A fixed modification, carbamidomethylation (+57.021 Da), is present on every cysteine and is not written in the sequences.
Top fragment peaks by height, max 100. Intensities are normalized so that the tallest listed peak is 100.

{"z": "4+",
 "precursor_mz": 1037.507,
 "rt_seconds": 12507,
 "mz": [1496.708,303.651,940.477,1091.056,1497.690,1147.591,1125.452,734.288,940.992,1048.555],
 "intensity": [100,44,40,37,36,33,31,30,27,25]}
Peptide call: NVDEEFFEDLEEMLILSDVGVQVASTLTEDLRYEAK (0.60)
Fragment matches: y17^2 at 940.477, y20^2 at 1091.056, y21^2 at 1147.591, b9 at 1125.452, b6 at 734.288

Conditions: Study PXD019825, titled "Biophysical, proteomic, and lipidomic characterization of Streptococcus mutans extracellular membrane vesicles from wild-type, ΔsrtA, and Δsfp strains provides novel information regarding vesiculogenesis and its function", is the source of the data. The sample analysed here came from Streptococcus mutans serotype C. Recorded for this sample: material: cytoplasmic membrane; medium: Terleckyj defined medium; genotype: sfp deletion. The proteins had been digested by trypsin. MS used: Q Exactive HF.